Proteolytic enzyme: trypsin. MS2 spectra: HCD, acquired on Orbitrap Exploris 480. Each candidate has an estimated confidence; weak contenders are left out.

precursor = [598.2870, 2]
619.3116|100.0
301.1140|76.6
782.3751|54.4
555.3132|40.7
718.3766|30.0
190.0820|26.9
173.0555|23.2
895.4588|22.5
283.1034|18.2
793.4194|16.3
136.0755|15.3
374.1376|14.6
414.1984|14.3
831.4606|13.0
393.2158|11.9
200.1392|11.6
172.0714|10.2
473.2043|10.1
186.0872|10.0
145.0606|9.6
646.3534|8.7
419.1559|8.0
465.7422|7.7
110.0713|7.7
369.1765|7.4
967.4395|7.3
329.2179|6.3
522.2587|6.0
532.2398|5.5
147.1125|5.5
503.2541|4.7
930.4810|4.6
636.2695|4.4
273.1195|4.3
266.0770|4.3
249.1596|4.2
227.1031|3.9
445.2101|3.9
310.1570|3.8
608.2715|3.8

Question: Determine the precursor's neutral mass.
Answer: By the relation M = (m/z − 1.00728) × 2, M is 1194.559 Da.

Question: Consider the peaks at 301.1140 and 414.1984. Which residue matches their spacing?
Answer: Here the gap is 113.0844, a match for leucine or isoleucine (L/I) with its residue mass of 113.0841.

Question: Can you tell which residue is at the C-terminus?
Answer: K = lysine.

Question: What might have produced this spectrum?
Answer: DGQLYPEM[Oxidation]VK
Confidence: very strong, 99%

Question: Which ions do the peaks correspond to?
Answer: 136.08 immonium Y; 145.06 a2+; 147.11 y1+; 173.06 b2+; 186.09 internal GQ; 227.10 internal PE; 273.12 a3+; 283.10 b3-H2O+; 301.11 b3+; 310.16 y5++; 329.22 y3-CH4SO+; 374.14 internal PEM[Oxidation]; 393.22 y3+; 414.20 b4+; 473.20 internal PEM[Oxidation]V; 503.25 y8-H2O++; 522.26 y4+; 555.31 y5-CH4SO+; 619.31 y5+; 718.38 y6-CH4SO+; 782.38 y6+; 831.46 y7-CH4SO+; 895.46 y7+